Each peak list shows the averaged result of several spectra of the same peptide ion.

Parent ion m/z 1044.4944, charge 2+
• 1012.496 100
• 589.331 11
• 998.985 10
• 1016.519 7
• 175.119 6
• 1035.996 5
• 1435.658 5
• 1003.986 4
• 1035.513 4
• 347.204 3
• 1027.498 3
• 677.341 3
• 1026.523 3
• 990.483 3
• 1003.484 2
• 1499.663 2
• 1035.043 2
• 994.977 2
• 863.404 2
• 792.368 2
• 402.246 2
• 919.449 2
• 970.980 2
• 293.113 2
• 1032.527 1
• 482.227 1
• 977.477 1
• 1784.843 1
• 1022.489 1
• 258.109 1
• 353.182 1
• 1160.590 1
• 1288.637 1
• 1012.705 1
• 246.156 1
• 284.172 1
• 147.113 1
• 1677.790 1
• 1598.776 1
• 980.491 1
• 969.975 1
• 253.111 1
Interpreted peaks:
175.119,y1 +R
246.156,y2 +A
347.204,y3 +T
589.331,y5 +LE
919.449,y8 +TND
1032.527,y9 +L
1160.590,y10 +Q
1288.637,y11 +Q
1598.776,y13 +FY
1784.843,y15 +GE
970.980,y16 2+ +R
1499.663,b12
1435.658,b12-CH4SO
1677.790,b14-CH4SO
1012.496,prec-CH4SO 2+
Top candidate: M(ox)RGEFYQQLTNDLETAR
Confidence in the match: 99%
Calculated mass: 2086.9742 Da; Matched intensity: 67%; Order taken from the database: G3-E4, F5-Y6, T10-D12, L13-E14

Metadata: organism=Escherichia coli. The method of fragmentation was HCD.